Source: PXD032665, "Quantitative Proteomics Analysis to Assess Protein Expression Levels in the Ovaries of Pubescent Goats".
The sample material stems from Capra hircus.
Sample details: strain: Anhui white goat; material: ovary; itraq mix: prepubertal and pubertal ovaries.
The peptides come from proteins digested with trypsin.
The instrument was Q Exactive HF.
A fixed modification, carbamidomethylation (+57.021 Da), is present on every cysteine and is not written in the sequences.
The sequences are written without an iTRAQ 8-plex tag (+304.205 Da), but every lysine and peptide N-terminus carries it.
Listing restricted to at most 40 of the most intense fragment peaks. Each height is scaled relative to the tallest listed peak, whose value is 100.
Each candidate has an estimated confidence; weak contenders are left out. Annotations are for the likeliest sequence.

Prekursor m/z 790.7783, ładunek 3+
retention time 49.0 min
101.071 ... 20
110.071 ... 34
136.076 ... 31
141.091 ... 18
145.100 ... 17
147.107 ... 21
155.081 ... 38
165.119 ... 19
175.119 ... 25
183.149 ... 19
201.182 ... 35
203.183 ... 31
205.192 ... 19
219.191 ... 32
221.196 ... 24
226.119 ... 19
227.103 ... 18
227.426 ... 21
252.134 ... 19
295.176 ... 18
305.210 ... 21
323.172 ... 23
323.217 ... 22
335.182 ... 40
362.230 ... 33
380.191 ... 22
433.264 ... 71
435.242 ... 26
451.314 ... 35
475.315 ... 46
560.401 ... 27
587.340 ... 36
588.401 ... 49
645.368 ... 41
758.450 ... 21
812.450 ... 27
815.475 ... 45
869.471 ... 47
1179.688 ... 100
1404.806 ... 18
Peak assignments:
- immonium Q, 101.071
- y1, 175.119
- internal-APG, 226.119
- internal-PGP, 252.134
- intact tag, 305.210
- internal-APGP, 323.172
- b1, 362.230
- internal-PGPQ, 380.191
- b2, 433.264
- b4, 587.340
- y7, 645.368
- y8, 758.450
- b6, 812.450
- y9, 815.475
- b7, 869.471
- y13, 1179.688
- y16, 1404.806
Assignment: GAPGPQGPPGAPGPLGIAGLTGAR
Conf.: fairly high, 90%
Formula: C98[13C]7H172N31[15N]O30; Precursor mass error: +0.4 ppm; Explained intensity: 48%; Backbone bonds with an ion: 11 of 23; Protein: Collagen type III alpha 1 chain (A0A8C2PK95); Protein positions: 934-957